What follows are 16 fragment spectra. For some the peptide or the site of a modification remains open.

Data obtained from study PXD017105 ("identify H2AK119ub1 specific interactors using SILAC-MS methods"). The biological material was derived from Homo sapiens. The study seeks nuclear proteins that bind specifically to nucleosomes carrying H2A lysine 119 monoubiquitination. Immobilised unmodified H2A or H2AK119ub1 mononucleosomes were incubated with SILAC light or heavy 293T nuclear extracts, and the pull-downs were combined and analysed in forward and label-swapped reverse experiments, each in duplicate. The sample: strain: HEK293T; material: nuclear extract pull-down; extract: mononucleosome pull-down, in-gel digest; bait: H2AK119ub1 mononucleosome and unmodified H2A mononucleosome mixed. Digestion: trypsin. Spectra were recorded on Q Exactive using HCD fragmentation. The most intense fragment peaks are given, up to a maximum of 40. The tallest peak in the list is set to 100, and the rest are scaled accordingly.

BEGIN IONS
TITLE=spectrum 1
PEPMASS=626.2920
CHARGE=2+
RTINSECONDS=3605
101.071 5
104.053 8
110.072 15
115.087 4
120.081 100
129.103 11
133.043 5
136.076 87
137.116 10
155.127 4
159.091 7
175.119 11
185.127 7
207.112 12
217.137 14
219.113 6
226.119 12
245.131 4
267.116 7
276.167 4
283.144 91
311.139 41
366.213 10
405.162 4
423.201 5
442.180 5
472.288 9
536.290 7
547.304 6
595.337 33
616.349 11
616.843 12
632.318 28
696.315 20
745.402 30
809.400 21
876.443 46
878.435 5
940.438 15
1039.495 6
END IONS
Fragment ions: 104.053 -> Imm-M, 120.081 -> Imm-F, 133.043 -> Imm-C(cam), 136.076 -> Imm-Y, 175.119 -> y1, 217.137 -> int ML-CO, 245.131 -> int ML, 276.167 -> y2, 283.144 -> a2, 311.139 -> b2, 405.162 -> int MLC(+57.02), 423.201 -> y3, 442.180 -> b3, 472.288 -> y4-CH4SO, 536.290 -> y4, 632.318 -> y5-CH4SO, 696.315 -> y5, 745.402 -> y6-CH4SO, 809.400 -> y6, 876.443 -> y7-CH4SO, 940.438 -> y7
Call: FYMLC(+57.02)LM(+15.99)TR picked at isotope +1
Confidence: 99%
Organism: Homo sapiens
Residues the ladder does not order: F1-Y2

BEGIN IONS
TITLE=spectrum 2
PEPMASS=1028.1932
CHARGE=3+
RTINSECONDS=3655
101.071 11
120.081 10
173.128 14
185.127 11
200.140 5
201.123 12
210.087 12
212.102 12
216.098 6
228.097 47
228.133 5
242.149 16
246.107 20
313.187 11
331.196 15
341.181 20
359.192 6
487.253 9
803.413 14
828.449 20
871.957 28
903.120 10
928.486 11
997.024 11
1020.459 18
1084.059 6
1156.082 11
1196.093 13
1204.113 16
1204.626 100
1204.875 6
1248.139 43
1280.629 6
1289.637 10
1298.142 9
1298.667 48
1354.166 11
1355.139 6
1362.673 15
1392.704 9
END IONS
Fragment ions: 101.071 -> Imm-Q, 173.128 -> int SL-CO, 185.127 -> y1, 201.123 -> int SL, 228.097 -> b3-H2O, 242.149 -> int LQ, 246.107 -> b3, 331.196 -> a4, 341.181 -> b4-H2O, 359.192 -> b4, 487.253 -> b5, 828.449 -> y14^2, 871.957 -> y15^2, 997.024 -> y17^2, 1084.059 -> y19^2, 1156.082 -> y21^2, 1196.093 -> y22-NH3^2, 1204.626 -> y22^2, 1248.139 -> y23^2, 1289.637 -> y24-H2O^2, 1298.667 -> y24^2, 1354.166 -> y25-NH3^2, 1362.673 -> y25^2, 1392.704 -> y12
Call: ASSLQTSPGSSSHLSPR(+10.01)PPLGSSLSPWWR(+10.01)
Confidence: 90%
Organism: Homo sapiens
Residues the ladder does not order: A1-S3, G9-S10, H13-L14, P16-R17, P18-W28

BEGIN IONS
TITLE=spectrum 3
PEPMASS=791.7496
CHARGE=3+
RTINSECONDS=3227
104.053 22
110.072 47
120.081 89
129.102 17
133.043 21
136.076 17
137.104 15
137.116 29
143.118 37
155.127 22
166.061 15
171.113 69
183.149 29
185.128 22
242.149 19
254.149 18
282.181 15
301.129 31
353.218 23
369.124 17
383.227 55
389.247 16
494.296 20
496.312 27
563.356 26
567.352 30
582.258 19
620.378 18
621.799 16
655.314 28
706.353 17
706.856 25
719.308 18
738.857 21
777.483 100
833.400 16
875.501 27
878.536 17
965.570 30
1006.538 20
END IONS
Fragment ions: 104.053 -> Imm-M, 133.043 -> Imm-C(cam), 143.118 -> int LG-CO, 171.113 -> int LG, 185.128 -> y1, 254.149 -> b2, 282.181 -> b5^2, 353.218 -> b3, 383.227 -> y3, 389.247 -> y7^2, 496.312 -> y4, 563.356 -> b5, 567.352 -> y5, 620.378 -> b6, 777.483 -> y7, 875.501 -> b9, 878.536 -> y8, 965.570 -> y9, 1006.538 -> b10
Call: SR(+10.01)VPLGPSAMQNC(+57.02)STPLALPTR(+10.01)
Confidence: 99%
Organism: Homo sapiens
Residues the ladder does not order: S1-R2, P4-L5, P7-A9, Q11-C13, P16-L17, P20-T21

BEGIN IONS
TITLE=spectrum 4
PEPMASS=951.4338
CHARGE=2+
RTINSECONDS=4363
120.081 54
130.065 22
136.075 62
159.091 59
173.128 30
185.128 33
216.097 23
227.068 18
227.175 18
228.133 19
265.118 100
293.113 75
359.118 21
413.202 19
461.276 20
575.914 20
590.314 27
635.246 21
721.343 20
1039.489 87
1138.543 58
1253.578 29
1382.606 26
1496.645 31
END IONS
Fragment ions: 120.081 -> Imm-F, 136.075 -> Imm-Y, 185.128 -> y1, 228.133 -> int LN, 265.118 -> a2, 293.113 -> b2, 359.118 -> int NED, 461.276 -> y3, 590.314 -> y4, 721.343 -> y5, 1039.489 -> y8, 1138.543 -> y9, 1253.578 -> y10, 1382.606 -> y11, 1496.645 -> y12
Call: EYLNEDVNGFMEYLR(+10.01)
Confidence: 99%
Organism: Homo sapiens
Residues the ladder does not order: E1-Y2, N8-F10, Y13-L14

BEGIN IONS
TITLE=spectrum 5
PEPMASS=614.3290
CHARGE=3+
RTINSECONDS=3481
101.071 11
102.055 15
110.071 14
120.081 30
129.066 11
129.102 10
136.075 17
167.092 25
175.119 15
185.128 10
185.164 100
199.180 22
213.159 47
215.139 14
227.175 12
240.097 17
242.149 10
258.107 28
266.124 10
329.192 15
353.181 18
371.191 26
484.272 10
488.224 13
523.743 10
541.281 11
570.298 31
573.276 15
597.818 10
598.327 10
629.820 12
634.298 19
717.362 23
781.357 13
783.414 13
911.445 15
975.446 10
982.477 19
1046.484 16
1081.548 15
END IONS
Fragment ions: 101.071 -> Imm-Q, 102.055 -> Imm-E, 110.071 -> Imm-H, 120.081 -> Imm-F, 175.119 -> y1, 185.164 -> a2, 199.180 -> int LI-CO, 213.159 -> b2, 227.175 -> int LI, 240.097 -> int EQ-H2O, 242.149 -> int QL, 258.107 -> int EQ, 266.124 -> int AH(+57.02), 353.181 -> int LEQ-H2O, 371.191 -> int LEQ, 484.272 -> int LEQL, 488.224 -> y7^2, 523.743 -> y8^2, 541.281 -> y9-CH4SO^2, 570.298 -> y5-CH4SO, 573.276 -> y9^2, 597.818 -> y10-CH4SO^2, 629.820 -> y10^2, 634.298 -> y5, 717.362 -> y6-CH4SO, 781.357 -> y6, 911.445 -> y7-CH4SO, 975.446 -> y7, 982.477 -> y8-CH4SO, 1046.484 -> y8, 1081.548 -> y9-CH4SO
Call: VLEQLIVAH(+57.02)FPM(+15.99)QSR
Confidence: 90%
Organism: Homo sapiens
Residues the ladder does not order: V1-L2, E3-L5, P11-S14

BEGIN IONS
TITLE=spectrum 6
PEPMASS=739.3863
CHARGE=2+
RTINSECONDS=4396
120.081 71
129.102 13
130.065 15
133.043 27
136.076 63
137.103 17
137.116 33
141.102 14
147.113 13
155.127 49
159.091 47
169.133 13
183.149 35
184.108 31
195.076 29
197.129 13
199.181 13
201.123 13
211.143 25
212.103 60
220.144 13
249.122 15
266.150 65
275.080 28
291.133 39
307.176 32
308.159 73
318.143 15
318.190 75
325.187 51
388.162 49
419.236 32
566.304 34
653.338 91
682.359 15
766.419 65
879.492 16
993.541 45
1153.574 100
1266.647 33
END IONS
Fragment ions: 120.081 -> Imm-F, 133.043 -> Imm-C(cam), 136.076 -> Imm-Y, 137.116 -> y1-H2O, 155.127 -> y1, 183.149 -> int PL-CO, 184.108 -> a2, 195.076 -> b2-NH3, 201.123 -> int LS, 211.143 -> int PL, 212.103 -> b2, 249.122 -> int FT, 275.080 -> int C(+57.02)N, 307.176 -> b3-H2O, 308.159 -> b3-NH3, 318.190 -> y2, 325.187 -> b3, 388.162 -> int LC(+57.02)N, 419.236 -> y3, 566.304 -> y4, 653.338 -> y5, 682.359 -> y11^2, 766.419 -> y6, 879.492 -> y7, 993.541 -> y8, 1153.574 -> y9, 1266.647 -> y10
Call: NPLC(+57.02)NLLSFTYK(+8.01)
Confidence: 99%
Organism: Homo sapiens
Residues the ladder does not order: none

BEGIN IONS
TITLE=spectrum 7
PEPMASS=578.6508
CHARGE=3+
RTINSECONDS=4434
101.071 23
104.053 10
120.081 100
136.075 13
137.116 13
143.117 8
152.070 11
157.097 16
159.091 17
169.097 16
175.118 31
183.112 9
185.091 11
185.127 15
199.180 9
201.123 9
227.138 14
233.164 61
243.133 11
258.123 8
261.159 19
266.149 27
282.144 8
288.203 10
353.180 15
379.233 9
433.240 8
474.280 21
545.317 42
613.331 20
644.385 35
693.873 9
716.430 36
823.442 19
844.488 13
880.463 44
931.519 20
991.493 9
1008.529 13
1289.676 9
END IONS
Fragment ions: nothing assigned
Call: not identified

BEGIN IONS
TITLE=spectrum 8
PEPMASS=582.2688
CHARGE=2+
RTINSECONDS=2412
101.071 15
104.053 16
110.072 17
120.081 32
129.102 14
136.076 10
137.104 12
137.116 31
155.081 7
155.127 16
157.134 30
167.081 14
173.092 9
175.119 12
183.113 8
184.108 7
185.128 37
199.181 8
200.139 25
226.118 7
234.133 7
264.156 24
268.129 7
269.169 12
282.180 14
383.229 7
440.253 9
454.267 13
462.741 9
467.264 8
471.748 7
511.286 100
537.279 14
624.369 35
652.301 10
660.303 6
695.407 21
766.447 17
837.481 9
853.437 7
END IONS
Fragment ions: 101.071 -> a1, 104.053 -> Imm-M, 120.081 -> Imm-F, 137.116 -> y1-H2O, 155.127 -> y1, 269.169 -> y2, 660.303 -> y5
Call: QMMIDEFNK(+8.01)
Confidence: 55%

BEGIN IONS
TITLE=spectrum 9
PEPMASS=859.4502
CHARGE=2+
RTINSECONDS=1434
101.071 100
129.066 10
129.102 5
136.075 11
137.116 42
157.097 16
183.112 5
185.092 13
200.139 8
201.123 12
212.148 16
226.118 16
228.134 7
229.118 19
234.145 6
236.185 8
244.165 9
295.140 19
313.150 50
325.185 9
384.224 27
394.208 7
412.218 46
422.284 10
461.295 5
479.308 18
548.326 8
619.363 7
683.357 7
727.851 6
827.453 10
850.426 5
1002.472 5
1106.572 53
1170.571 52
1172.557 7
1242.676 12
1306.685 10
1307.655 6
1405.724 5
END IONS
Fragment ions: 101.071 -> Imm-Q, 137.116 -> y1-H2O, 157.097 -> a2, 185.092 -> b2, 200.139 -> int QV-CO, 212.148 -> y2, 226.118 -> int PQ, 228.134 -> int QV, 236.185 -> int VK(+8.01), 295.140 -> b3-H2O, 313.150 -> b3, 325.185 -> int PQV, 384.224 -> a4, 394.208 -> b4-H2O, 412.218 -> b4, 422.284 -> y4, 461.295 -> int PQVK(+8.01), 479.308 -> y5, 548.326 -> b5, 619.363 -> y7-CH4SO, 683.357 -> y7, 827.453 -> precursor-CH4SO^2, 1002.472 -> y10, 1106.572 -> y12-CH4SO, 1170.571 -> y12, 1242.676 -> y13-CH4SO, 1306.685 -> y13, 1405.724 -> y14
Call: SPQVK(+8.01)PASTMGM(+15.99)GPLGK(+8.01)
Confidence: 80%
Runners-up: SPQVK(+8.01)PASTM(+15.99)GMGPLGK(+8.01) 15%
Too few site-determining ions to place the modification firmly.
Organism: Homo sapiens

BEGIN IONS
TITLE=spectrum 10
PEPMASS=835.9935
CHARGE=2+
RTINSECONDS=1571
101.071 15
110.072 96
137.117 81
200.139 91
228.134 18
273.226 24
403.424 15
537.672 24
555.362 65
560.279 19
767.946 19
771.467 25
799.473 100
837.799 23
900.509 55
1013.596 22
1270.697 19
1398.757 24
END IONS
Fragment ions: 101.071 -> Imm-Q, 273.226 -> b2, 767.946 -> y13^2, 771.467 -> b6, 799.473 -> y7, 900.509 -> y8, 1013.596 -> y9, 1270.697 -> y11, 1398.757 -> y12
Call: K(+8.01)K(+8.01)QEQLTPGVVYVR(+10.01)
Confidence: 90%
Organism: Homo sapiens
Residues the ladder does not order: E4-Q5, P8-R14

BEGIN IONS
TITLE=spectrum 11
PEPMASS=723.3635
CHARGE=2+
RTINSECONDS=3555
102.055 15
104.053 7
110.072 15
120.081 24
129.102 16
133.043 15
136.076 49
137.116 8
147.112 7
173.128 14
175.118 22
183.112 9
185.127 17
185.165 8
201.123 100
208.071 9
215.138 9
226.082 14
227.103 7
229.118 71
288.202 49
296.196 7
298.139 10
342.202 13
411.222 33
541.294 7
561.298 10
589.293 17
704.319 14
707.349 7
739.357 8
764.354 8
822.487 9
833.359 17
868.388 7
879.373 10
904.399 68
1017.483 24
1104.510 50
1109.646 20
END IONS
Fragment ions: 102.055 -> Imm-E, 175.118 -> y1, 185.127 -> int IA, 201.123 -> a2, 229.118 -> b2, 288.202 -> y2, 342.202 -> b3, 411.222 -> b4-H2O, 589.293 -> y4, 704.319 -> y5, 833.359 -> y6, 904.399 -> y7, 1017.483 -> y8, 1104.510 -> y9
Call: DIISIAEDED(+57.02)LR
Confidence: 20%
Runners-up: DIISIAEDE(+57.02)DLR 20%
Too few site-determining ions to place the modification firmly.

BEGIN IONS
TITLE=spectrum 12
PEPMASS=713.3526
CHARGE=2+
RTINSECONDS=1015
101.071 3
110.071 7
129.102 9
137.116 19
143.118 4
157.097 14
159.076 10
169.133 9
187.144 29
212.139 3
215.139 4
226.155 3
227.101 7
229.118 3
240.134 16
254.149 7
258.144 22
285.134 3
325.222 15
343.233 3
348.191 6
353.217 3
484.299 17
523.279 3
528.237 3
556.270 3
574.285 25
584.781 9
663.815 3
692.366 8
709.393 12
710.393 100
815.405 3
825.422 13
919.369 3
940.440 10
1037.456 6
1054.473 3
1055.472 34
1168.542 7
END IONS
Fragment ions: 129.102 -> a2, 137.116 -> y1-H2O, 157.097 -> b2, 159.076 -> int GT, 187.144 -> int TI-CO, 215.139 -> int TI, 227.101 -> int PE, 229.118 -> int ID, 240.134 -> b3-H2O, 258.144 -> b3, 353.217 -> b4-H2O, 484.299 -> y3, 528.237 -> y8^2, 556.270 -> int PEYR(+10.01), 584.781 -> y9^2, 663.815 -> y11^2, 710.393 -> y5, 825.422 -> y6, 940.440 -> y7, 1037.456 -> y8-H2O, 1055.472 -> y8, 1168.542 -> y9
Call: VGTIDDDPEYR(+10.01)K(+8.01)
Confidence: 99%
Organism: Homo sapiens
Residues the ladder does not order: P8-E9, Y10-K12

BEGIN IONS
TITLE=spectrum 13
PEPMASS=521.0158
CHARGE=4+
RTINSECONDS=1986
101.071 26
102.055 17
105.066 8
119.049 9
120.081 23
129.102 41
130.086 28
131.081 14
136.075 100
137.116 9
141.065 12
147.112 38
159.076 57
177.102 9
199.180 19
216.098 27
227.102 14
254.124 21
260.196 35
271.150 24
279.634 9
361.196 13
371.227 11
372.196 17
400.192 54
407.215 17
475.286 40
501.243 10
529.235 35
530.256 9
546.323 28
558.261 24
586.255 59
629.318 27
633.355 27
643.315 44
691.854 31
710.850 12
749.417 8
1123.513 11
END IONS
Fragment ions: 101.071 -> Imm-Q, 102.055 -> Imm-E, 120.081 -> Imm-F, 129.102 -> y1-H2O, 130.086 -> y1-NH3, 131.081 -> int SA-CO, 136.075 -> Imm-Y, 141.065 -> int SA-H2O, 147.112 -> y1, 159.076 -> int SA, 216.098 -> int SQ, 227.102 -> int PE, 254.124 -> b2-NH3, 260.196 -> y2, 271.150 -> b2, 361.196 -> int GFR, 371.227 -> y3-NH3, 372.196 -> a3, 400.192 -> b3, 475.286 -> y4, 546.323 -> y5, 558.261 -> a4, 586.255 -> b4, 633.355 -> y6, 643.315 -> b10^2, 691.854 -> y12^2
Call: NREE(+57.02)LGFRPEYSASQLK
Confidence: 50%
Runners-up: NREELGFRPE(+57.02)YSASQLK 15%; NRE(+57.02)ELGFRPEYSASQLK 5%
Too few site-determining ions to place the modification firmly.

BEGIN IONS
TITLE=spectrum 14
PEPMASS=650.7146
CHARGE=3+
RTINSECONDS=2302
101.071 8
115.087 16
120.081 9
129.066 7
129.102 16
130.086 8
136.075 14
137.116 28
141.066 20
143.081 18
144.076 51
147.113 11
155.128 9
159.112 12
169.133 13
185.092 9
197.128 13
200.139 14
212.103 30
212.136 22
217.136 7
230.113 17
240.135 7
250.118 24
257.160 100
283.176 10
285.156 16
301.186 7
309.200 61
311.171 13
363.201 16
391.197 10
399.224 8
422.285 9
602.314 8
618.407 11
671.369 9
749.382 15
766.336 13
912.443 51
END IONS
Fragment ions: 101.071 -> Imm-Q, 115.087 -> a2, 137.116 -> y1-H2O, 143.081 -> b2, 155.128 -> y1, 212.103 -> b3-H2O, 230.113 -> b3, 309.200 -> y3, 311.171 -> b4-H2O, 422.285 -> y4, 618.407 -> y6
Call: AASVPVK(+8.01)GSLGQGTAPVLPGK(+8.01)
Confidence: 85%
Organism: Homo sapiens
Residues the ladder does not order: V4-A15, P16-V17, P19-G20

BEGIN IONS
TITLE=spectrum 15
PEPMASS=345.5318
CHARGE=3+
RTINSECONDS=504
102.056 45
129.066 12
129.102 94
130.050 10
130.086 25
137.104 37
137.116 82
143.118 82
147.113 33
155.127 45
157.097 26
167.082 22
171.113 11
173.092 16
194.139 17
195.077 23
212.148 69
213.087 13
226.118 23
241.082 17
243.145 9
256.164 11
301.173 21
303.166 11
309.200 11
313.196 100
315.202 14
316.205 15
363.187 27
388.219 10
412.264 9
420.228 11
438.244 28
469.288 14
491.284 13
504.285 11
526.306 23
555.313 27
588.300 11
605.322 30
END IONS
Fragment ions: 102.056 -> Imm-E, 137.116 -> y1-H2O, 155.127 -> y1, 194.139 -> y2-H2O, 212.148 -> y2, 309.200 -> b3, 313.196 -> y3, 412.264 -> y4, 438.244 -> b4, 469.288 -> y5, 526.306 -> y6
Call: K(+8.01)TAEAGGVTGK(+8.01)
Confidence: 99%
Organism: Homo sapiens
Residues the ladder does not order: K1-A3

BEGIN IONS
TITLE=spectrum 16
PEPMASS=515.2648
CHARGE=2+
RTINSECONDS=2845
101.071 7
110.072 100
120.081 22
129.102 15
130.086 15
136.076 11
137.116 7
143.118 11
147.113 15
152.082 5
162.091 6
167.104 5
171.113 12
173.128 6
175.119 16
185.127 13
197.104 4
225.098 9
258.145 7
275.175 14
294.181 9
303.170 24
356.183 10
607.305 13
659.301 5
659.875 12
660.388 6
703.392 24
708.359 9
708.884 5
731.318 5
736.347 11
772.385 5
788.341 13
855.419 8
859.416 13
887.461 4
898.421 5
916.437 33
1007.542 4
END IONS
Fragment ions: 120.081 -> Imm-F, 129.102 -> y1-H2O, 130.086 -> y1-NH3, 143.118 -> a2, 147.113 -> y1, 171.113 -> b2, 258.145 -> b3, 294.181 -> y2, 659.301 -> y5, 736.347 -> b7, 772.385 -> y6, 859.416 -> y7, 898.421 -> y8-H2O, 916.437 -> y8
Call: LGSLVDEFK, carrying a sodium ion in place of a proton (+21.982 Da) at an undetermined site
Confidence: 90%
Organism: Homo sapiens